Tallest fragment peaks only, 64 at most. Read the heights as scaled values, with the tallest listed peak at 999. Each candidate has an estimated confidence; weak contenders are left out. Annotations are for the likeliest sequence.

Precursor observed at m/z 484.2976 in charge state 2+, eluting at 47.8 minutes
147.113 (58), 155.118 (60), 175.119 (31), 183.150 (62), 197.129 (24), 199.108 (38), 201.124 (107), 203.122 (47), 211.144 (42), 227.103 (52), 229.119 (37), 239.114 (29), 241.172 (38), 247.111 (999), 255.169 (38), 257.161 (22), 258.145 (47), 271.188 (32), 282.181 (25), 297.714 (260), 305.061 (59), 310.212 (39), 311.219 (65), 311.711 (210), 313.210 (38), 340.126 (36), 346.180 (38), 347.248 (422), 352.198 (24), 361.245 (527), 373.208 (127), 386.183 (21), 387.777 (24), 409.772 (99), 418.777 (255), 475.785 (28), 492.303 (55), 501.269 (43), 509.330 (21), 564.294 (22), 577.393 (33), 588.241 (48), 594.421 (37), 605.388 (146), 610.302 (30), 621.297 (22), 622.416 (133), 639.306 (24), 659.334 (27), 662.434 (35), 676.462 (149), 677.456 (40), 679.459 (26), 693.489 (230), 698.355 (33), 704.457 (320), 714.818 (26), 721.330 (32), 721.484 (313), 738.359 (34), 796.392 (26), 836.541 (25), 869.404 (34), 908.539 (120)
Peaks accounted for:
247.111 → y2 +PM
346.180 → y3 +V
313.210 → b2 +RR
509.330 → b4 +PV
255.169 → b4^2+
622.416 → b5 +I
311.711 → b5^2+
721.484 → b6 +V
361.245 → b6^2+
409.772 → b7^2+ +P
492.303 → b4-NH3
605.388 → b5-NH3
704.457 → b6-NH3
594.421 → a5
693.489 → a6
475.785 → prec-NH3^2+
197.129 → int PV
310.212 → int PVI
First choice: RRPVIVPM
Match probability: 95%
Lower-ranked matches: none found
Modifications: none | Formula: C43H78N14O9S | Monoisotopic mass: 966.5797 Da | Mass error: +1.0 ppm | Backbone bonds with an ion: 5 of 7 | Protein match: Serine protease inhibitor A3N (Serpina3n, Q91WP6) | Protein positions: 234-241 | Species: Mus musculus | Order not shown by the fragments: P3-V4

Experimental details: Species sampled: Mus musculus. Experimental condition: material: cerebrospinal fluid. Peptides were produced with trypsin as the protease. MS/MS on Q Exactive HF, fragmentation by HCD.